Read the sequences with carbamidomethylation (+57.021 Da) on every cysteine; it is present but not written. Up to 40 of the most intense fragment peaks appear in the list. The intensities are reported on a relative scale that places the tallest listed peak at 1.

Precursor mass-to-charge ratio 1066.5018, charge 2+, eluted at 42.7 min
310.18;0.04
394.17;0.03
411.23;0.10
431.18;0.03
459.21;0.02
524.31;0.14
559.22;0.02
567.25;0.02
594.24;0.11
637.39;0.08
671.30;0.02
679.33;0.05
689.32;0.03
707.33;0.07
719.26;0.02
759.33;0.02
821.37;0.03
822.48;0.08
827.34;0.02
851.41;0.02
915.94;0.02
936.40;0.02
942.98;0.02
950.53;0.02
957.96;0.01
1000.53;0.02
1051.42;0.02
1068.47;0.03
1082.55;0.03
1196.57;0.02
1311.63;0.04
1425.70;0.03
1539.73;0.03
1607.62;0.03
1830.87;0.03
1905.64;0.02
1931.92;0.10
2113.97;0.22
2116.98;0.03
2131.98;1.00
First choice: AETEYLNDDMQNALLTYK
Probability correct: 0.99
Mods: none | Calculated mass: 2130.9780 Da | Precursor mass error: +5.2 ppm | Share of listed intensity explained: 77% | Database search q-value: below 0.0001 | Neutral mass: 2130.989 Da | Order not fixed by the main ion series: A1-E2, N12-A13, Y17-K18
Peak annotations: 310.18 = y2, 411.23 = y3, 431.18 = b4, 524.31 = y4, 594.24 = b5, 637.39 = y5, 679.33 = a6, 689.32 = b6-H2O, 707.33 = b6, 821.37 = b7, 822.48 = y7, 851.41 = y14(2+), 915.94 = y15(2+), 936.40 = b8, 950.53 = y8, 957.96 = y16-NH3(2+), 1051.42 = b9, 1311.63 = y11, 1830.87 = y15, 1931.92 = y16, 2131.98 = p

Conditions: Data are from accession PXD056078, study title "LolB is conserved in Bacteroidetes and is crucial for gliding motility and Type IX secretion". Species sampled: Flavobacterium johnsoniae. The digesting enzyme was trypsin. Spectrometer: timsTOF Pro.